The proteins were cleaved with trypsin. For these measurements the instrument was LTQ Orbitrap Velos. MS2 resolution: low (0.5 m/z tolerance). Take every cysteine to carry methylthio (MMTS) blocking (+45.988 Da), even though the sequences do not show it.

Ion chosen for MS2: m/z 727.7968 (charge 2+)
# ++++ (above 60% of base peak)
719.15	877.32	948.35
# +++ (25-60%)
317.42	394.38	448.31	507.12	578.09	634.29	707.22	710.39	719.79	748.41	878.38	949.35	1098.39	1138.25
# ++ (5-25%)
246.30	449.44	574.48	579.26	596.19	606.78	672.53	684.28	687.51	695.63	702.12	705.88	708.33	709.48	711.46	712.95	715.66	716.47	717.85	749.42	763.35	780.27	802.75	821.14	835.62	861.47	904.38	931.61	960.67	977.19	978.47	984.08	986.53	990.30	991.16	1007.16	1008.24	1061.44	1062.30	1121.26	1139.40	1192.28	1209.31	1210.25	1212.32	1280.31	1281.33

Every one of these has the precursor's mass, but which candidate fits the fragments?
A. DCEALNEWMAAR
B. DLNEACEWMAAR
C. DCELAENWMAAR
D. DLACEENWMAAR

C = DCELAENWMAAR. How many b and y ions match? 16 for A, 10 for B, 18 for C and 14 for D.

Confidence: near certain
Peak assignments:
948.35 → y8
719.15 → parent-H2O++
877.32 → y7
748.41 → y6
578.09 → b5
448.31 → y4
707.22 → b6
949.35 → y8 13C
878.38 → y7 13C
1138.25 → b9
507.12 → b4
634.29 → y5
1061.44 → y9
749.42 → y6 13C
1007.16 → b8
1280.31 → b11
1008.24 → b8 13C
1209.31 → b10
1192.28 → b10-NH3
1121.26 → b9-NH3
821.14 → b7
1281.33 → b11 13C
1210.25 → b10 13C
1139.40 → b9 13C
449.44 → y4 13C
246.30 → y2
990.30 → b8-NH3
708.33 → b6 13C
579.26 → b5 13C
1062.30 → y9 13C